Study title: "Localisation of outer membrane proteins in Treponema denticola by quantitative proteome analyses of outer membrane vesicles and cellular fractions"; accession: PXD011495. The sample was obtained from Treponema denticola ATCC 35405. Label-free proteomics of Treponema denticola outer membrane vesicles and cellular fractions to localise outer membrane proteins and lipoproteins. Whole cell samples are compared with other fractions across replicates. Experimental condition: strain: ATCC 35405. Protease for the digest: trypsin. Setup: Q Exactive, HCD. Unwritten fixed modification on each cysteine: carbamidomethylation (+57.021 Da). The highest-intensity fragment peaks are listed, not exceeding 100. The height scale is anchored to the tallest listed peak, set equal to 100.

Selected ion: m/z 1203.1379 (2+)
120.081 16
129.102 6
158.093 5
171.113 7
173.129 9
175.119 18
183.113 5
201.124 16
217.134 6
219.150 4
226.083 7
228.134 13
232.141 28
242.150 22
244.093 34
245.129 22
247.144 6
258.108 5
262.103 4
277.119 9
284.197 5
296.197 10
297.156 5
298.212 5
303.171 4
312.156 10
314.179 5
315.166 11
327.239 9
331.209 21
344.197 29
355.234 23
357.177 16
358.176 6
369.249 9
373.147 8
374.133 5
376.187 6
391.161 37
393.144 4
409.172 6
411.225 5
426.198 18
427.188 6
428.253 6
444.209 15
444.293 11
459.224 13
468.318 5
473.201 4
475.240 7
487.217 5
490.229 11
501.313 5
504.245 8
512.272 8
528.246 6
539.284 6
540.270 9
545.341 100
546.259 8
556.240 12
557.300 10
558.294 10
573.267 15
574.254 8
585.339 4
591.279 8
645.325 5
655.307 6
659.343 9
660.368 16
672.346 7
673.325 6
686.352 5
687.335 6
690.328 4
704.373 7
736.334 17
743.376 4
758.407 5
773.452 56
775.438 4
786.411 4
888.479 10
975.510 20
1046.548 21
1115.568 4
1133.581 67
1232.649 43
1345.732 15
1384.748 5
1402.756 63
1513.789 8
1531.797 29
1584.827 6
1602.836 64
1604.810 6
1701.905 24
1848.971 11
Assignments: immonium F 120.081, y1-NH3 158.093, int VA 171.113, a2 173.129, y1 175.119, b2-H2O 183.113, b2 201.124, int FV-CO 219.150, int NE-H2O 226.083, int LN 228.134, y2 232.141, int NE 244.093, int FV 247.144, int AEG 258.108, int EF 277.119, b3-H2O 296.197, int SLN-H2O 297.156, y3-NH3 314.179, int SLN 315.166, y3 331.209, int LNE 357.177, int EFV-H2O 358.176, int EFV 376.187, int NEF 391.161, b4-NH3 411.225, b4 428.253, int SLNE 444.209, y4 444.293, int NEFV 490.229, int LNEF 504.245, b5-H2O 539.284, b5-NH3 540.270, y5 545.341, y11-H2O 2+ 558.294, y6 660.368, b6-H2O 686.352, b6-NH3 687.335, y7 773.452, b7-NH3 786.411, y8 888.479, y9 975.510, y10 1046.548, y11-H2O 1115.568, y11 1133.581, y12 1232.649, y13 1345.732, y14-H2O 1384.748, y14 1402.756, y15-H2O 1513.789, y15 1531.797, y16-H2O 1584.827, y16 1602.836, y17 1701.905, y18 1848.971
Peptide call: LSLNEFVAEGLVSASDIDTIVGR
ID confidence: 99%
Mods: none | Chemical formula: C105H173N27O37 | Monoisotopic mass: 2404.2486 Da | Precursor error: +5.3 ppm | Bond coverage: 20 of 22 | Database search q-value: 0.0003 | Protein: L-gulonate 3-dehydrogenase (TDE_0610, Q73Q34) | Observed mass: 2404.261 Da